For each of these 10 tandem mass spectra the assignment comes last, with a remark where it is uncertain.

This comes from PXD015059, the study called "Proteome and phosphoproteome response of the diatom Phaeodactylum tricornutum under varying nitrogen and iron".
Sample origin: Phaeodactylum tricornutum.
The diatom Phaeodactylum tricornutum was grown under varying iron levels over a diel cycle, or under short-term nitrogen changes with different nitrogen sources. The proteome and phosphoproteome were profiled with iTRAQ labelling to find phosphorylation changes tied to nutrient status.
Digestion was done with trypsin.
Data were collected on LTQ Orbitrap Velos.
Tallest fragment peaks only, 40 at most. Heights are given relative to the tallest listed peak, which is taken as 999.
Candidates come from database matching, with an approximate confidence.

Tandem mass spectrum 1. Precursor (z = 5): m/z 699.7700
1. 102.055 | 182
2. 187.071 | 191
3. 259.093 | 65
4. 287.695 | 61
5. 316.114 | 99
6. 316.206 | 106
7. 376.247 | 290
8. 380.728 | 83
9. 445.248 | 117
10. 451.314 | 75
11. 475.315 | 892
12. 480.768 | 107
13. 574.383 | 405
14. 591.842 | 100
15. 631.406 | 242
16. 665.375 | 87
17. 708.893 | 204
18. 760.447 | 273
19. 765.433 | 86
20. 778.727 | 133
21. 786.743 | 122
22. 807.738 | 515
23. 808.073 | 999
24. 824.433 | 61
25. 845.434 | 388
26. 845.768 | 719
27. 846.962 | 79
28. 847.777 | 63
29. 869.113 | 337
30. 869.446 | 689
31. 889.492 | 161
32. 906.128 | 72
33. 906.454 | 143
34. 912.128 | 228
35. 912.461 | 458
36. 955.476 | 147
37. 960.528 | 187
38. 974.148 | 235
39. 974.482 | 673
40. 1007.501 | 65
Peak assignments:
102.055	E immonium
187.071	internal GE
259.093	internal EE
316.114	internal GEE
376.247	b1
451.314	y1
475.315	b2
574.383	b3
591.842	y7++
631.406	b4
665.375	y8++
708.893	y9++
760.447	b5
765.433	y10++
778.727	y16+++
807.738	y17+++
808.073	y17+++ isotope
845.434	y18+++
845.768	y18+++ isotope
846.962	y11++
869.113	y19+++
869.446	y19+++ isotope
889.492	b6
912.128	y20+++
912.461	y20+++ isotope
960.528	b7
974.148	y22+++
974.482	y22+++ isotope
Potential peptides:
1. (+304.21)-AVVGEEALSM(+15.99)EDHLYLSFLERFEGK(+304.21) picked at isotope +1 - 0.95
2. (+304.21)-AVVGEEALSMEDH(+15.99)LYLSFLERFEGK(+304.21) picked at isotope +1 - 0.05
The fragments leave the site open.

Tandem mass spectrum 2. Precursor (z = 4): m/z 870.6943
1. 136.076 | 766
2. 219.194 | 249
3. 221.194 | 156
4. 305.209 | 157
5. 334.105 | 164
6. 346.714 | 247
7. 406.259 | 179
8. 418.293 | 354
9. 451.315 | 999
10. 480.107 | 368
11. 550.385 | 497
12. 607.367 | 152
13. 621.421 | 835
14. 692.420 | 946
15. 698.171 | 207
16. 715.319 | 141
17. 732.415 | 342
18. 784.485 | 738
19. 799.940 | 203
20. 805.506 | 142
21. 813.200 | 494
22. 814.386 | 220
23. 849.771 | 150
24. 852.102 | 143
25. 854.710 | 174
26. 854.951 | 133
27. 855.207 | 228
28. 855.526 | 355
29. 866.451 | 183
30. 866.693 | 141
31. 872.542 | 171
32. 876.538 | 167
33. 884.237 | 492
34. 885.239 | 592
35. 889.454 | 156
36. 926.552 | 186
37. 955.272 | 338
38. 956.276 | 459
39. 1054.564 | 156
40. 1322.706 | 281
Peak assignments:
136.076	Y immonium
305.209	intact tag
346.714	y6++
406.259	b1
692.420	y6
715.319	b4
799.940	y14++
805.506	y7
814.386	b5
876.538	y8
889.454	y25+++
Potential peptides:
1. (+304.21)-TTGC(+47.98)VLDSGDGVSHTVPIYEGYALPHAVIR - 0.40

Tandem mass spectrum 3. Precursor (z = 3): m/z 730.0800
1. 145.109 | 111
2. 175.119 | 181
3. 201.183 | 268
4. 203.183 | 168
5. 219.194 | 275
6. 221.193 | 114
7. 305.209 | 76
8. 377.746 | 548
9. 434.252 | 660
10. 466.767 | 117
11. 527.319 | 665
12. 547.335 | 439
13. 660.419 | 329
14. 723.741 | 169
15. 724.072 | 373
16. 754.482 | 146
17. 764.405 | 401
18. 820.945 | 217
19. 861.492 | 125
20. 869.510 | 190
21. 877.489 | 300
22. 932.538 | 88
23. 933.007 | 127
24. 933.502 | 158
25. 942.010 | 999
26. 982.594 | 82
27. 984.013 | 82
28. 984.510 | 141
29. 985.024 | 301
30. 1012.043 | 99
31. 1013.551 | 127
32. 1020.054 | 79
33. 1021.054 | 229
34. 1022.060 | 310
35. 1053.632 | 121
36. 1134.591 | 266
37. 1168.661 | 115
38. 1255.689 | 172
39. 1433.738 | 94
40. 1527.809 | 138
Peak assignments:
175.119	y1
305.209	intact tag
377.746	y3++
434.252	b1
527.319	y6++
547.335	b2
660.419	b3
723.741	precursor-H2O+++
724.072	precursor-NH3+++
754.482	y3
764.405	y11++
820.945	y12++
861.492	b5
869.510	y4
877.489	y13++
932.538	b6
982.594	y5
1053.632	y6
1134.591	b8
1168.661	y7
1255.689	y8
1433.738	b11
1527.809	y11
Potential peptides:
1. (+304.21)-ELISNASDALDK(+304.21)FR picked at isotope +1 - 0.99

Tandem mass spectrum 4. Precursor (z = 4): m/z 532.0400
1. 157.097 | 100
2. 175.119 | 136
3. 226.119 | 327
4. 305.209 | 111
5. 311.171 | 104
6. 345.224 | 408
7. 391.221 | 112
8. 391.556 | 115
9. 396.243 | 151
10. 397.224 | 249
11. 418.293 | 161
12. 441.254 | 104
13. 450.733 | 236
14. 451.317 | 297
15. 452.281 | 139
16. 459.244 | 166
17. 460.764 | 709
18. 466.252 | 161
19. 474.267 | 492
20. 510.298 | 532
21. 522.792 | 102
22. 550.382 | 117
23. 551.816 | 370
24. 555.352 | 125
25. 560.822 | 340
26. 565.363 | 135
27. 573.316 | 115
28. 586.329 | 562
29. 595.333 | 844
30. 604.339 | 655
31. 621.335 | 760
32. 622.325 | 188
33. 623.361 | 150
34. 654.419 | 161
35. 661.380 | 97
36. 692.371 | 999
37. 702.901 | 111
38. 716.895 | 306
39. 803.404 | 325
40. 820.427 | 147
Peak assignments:
175.119	y1
226.119	internal PQ
305.209	intact tag
311.171	y5++
345.224	y3
396.243	b4++
450.733	y8-NH3++
459.244	y8++
460.764	b5++
474.267	y4
510.298	b6++
551.816	b7-H2O++
555.352	b2
560.822	b7++
595.333	b8-H2O++
604.339	b8++
621.335	y5
654.419	b3
692.371	y6
716.895	b10++
803.404	y7-NH3
820.427	y7
Potential peptides:
1. (+304.21)-HLVHEVTSPQAFEGLR picked at isotope +1 - 0.99

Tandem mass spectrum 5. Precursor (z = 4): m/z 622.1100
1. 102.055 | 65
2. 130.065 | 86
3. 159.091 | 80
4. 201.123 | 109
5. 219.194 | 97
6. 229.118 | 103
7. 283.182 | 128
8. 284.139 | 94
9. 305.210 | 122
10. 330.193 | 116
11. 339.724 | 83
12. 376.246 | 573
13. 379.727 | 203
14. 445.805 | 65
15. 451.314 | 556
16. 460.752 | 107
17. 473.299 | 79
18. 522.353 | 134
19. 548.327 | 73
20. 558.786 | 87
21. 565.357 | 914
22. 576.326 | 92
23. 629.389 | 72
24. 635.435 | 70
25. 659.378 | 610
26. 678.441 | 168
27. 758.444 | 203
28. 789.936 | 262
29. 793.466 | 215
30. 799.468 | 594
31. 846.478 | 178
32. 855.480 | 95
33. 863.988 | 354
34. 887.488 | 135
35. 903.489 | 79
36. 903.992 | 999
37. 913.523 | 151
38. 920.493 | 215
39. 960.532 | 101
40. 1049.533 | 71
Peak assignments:
102.055	E immonium
159.091	W immonium
201.123	internal VE-CO
229.118	internal VE
283.182	y2++
284.139	internal PW
305.210	intact tag
339.724	y3++
376.246	b1
451.314	y1
473.299	b2
548.327	y2-NH3
565.357	y2
576.326	y13+++
659.378	b3
678.441	y3
758.444	b4
789.936	b12++
793.466	y4
799.468	y12++
846.478	b13++
855.480	y13-NH3++
863.988	y13++
887.488	b5
903.992	b14++
913.523	y14++
960.532	b15++
Potential peptides:
1. (+304.21)-APWVEPLRGPNGLDINK(+304.21) picked at isotope +1 - 0.99

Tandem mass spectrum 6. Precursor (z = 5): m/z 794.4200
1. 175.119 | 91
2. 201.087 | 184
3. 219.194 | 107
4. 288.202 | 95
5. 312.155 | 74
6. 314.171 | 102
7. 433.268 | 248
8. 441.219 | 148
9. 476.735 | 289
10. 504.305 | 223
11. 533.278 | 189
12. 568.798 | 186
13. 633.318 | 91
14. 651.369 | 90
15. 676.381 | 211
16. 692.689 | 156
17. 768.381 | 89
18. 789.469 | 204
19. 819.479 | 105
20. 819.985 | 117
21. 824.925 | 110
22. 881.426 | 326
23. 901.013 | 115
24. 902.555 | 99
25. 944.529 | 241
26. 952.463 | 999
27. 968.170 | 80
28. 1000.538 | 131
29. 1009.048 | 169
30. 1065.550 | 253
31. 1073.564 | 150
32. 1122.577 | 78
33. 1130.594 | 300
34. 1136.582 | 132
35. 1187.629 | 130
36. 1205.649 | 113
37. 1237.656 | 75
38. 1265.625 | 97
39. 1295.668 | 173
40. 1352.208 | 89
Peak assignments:
175.119	y1
201.087	internal AE
288.202	y2
314.171	internal IAE
433.268	b1
504.305	b2
651.369	b3
676.381	y5
789.469	y6
819.479	y11++
819.985	y11++ isotope
881.426	b5
901.013	y12++
902.555	y7
944.529	y13++
952.463	b6
968.170	y22+++
1000.538	y14-NH3++
1009.048	y14++
1065.550	b7
1073.564	y15++
1130.594	y16++
1136.582	b8
1187.629	y10-H2O
1205.649	y10
1237.656	y18++
1265.625	b9
Potential peptides:
1. (+304.21)-QAFDDAIAELDTLNEESYK(+304.21)DSTLIM(+15.99)QLLR picked at isotope +1 - 0.85
2. (+304.21)-QAFDDAIAELDTLN(+0.98)EESYK(+304.21)DSTLIM(+15.99)QLLR - 0.10
A deamidated peptide is hard to tell from a heavier isotope of the unmodified one.

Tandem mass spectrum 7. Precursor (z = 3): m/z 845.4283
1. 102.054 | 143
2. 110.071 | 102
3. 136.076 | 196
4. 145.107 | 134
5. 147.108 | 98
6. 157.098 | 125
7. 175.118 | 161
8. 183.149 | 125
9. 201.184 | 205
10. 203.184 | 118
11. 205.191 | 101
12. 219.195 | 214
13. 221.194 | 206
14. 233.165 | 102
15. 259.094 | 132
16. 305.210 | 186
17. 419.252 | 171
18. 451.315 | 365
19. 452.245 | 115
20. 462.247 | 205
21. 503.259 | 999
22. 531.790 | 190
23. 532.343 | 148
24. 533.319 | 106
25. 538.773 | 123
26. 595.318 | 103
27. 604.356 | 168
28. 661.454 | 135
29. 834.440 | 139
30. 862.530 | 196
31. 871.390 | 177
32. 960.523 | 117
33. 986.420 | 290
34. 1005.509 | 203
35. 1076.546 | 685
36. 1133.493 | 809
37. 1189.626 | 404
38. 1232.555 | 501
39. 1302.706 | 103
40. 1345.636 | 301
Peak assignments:
102.054	E immonium
175.118	y1
305.210	intact tag
462.247	y4-H2O
533.319	b2
604.356	b3
834.440	b5
871.390	y7
986.420	y8
1005.509	b7
1076.546	b8
1133.493	y9
1189.626	b9
1232.555	y10
1302.706	b10
1345.636	y11
Potential peptides:
1. (+304.21)-DLATENGALLVFDEVM(+31.99)TGFR - 0.85

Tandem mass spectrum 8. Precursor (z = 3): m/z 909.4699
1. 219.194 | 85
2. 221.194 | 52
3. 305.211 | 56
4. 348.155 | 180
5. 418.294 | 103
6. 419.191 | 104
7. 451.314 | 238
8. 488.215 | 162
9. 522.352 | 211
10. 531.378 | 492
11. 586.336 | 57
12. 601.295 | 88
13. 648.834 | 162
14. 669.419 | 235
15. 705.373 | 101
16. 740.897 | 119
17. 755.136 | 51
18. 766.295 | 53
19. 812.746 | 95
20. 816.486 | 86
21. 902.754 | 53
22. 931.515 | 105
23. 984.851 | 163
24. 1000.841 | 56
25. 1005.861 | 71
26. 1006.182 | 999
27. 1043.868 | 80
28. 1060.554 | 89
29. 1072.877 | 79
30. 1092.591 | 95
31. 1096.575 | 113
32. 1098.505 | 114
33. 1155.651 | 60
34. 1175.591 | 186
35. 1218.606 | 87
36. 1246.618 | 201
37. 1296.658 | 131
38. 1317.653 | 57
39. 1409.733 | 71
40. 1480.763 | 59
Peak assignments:
305.211	intact tag
418.294	b1
451.314	y1
522.352	y2
531.378	b2
669.419	y3
816.486	y4
931.515	y5
1060.554	y6
1092.591	b6
1098.505	y16++
1175.591	y7
1246.618	y8
1296.658	b8
1317.653	y9
1409.733	b9
1480.763	b10
Potential peptides:
1. (+304.21)-LLPW(+15.99)FDGM(+15.99)LAADEDFFAK(+304.21) - 0.55
2. (+304.21)-LLP(+15.99)WFDGM(+15.99)LAADEDFFAK(+304.21) - 0.15
The fragments leave the site open.

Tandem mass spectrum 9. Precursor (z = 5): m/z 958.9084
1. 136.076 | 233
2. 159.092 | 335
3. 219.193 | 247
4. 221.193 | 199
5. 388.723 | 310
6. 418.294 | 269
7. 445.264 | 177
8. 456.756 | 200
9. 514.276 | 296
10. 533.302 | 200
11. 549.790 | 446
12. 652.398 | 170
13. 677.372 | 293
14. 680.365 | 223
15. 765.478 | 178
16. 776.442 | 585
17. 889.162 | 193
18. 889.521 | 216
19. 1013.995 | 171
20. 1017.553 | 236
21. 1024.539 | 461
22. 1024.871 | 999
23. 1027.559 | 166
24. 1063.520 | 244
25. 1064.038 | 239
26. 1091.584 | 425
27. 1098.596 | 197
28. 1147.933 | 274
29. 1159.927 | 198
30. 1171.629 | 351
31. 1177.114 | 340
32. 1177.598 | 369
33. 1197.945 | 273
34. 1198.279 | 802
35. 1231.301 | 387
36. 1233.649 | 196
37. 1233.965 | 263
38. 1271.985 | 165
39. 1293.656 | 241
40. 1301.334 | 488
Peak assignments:
159.092	W immonium
677.372	b4
776.442	b5
889.521	b6
1013.995	y15++
1063.520	y16++
1091.584	b8
1147.933	y25+++
1171.629	y26+++
1177.114	y18++
1233.649	y19++
1271.985	y28+++
Potential peptides:
1. (+304.21)-TAEAVLSDWASDIDK(+304.21)LLNLVETTTHLIDK(+304.21)ENM(+15.99)TSS picked at isotope +1 - 0.50
2. (+304.21)-TAEAVLSDWASDIDK(+304.21)LLN(+0.98)LVETTTHLIDK(+304.21)ENM(+15.99)TSS - 0.15
3. (+304.21)-TAEAVLSDW(+15.99)ASDIDK(+304.21)LLN(+0.98)LVETTTHLIDK(+304.21)ENMTSS - 0.10

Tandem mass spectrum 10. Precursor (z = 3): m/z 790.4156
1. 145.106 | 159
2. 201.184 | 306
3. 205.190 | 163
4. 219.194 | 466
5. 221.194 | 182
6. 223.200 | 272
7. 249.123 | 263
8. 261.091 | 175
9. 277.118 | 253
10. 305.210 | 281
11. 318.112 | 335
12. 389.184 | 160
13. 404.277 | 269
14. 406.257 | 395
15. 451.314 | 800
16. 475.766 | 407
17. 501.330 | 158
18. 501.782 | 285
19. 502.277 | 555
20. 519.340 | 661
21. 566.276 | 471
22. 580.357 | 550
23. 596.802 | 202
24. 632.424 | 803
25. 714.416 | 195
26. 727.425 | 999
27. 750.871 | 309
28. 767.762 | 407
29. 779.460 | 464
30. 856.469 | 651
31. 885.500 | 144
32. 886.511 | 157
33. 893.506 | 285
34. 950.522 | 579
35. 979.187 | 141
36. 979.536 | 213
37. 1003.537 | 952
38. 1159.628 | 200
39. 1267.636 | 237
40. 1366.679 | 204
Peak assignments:
249.123	internal FE-CO
261.091	internal PM(+31.99)
277.118	internal FE
305.210	intact tag
318.112	internal GPM(+31.99)
406.257	b1
451.314	y1
501.330	b2-H2O
502.277	y5++
519.340	b2
580.357	y2
632.424	b3
727.425	y3
779.460	b4
856.469	y4
893.506	b5
950.522	b6
1003.537	y5
1159.628	y7
1267.636	b9
1366.679	b10
Potential peptides:
1. (+304.21)-TIIM(+15.99)NGPM(+31.99)GVFEFEK(+304.21) - 0.85